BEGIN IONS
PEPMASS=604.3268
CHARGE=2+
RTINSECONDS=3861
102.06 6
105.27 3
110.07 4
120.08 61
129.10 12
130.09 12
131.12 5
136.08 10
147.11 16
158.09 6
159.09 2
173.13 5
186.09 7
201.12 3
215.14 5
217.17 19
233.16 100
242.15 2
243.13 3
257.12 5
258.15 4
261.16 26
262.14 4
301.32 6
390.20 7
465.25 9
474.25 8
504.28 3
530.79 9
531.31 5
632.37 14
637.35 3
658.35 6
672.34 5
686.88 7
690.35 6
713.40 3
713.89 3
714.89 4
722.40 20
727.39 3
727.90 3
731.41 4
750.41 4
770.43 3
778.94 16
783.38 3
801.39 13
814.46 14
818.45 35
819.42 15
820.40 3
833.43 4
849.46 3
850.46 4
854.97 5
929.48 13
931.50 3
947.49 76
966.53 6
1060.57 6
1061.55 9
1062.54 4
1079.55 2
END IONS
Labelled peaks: y1 +K at 147.11; y2 +D at 262.14; y5 +TRL at 632.37; y6 +W at 818.45; y7 +E at 947.49; y7++ at 474.25; y8 +I at 1060.57; y8++ at 530.79; b2 +FI at 261.16; b3 +E at 390.20; b6 +WTR at 833.43; y1-H2O at 129.10; y1-NH3 at 130.09; b7-NH3 at 929.48; b7-NH3++ at 465.25; a2 at 233.16; internal IE-CO at 215.14; internal IE at 243.13; imm E at 102.06; imm F at 120.08; imm W at 159.09
Putative IDs: {"FIEWTRLDK": "99%"}
Formula: C57H86N14O15; Calculated monoisotopic mass: 1206.6397 Da; Mass error: -0.5 ppm; Bond coverage: 7 of 8; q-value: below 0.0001; Measured neutral mass: 1206.639 Da

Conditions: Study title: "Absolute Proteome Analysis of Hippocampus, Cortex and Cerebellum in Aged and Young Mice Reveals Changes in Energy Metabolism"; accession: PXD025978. Species of origin: Mus musculus. Sample details: strain: C57BL/10J; extract: SDS lysate, MED FASP LysC and trypsin digest. Protease: trypsin. Instrument and fragmentation method: Q Exactive HF, HCD.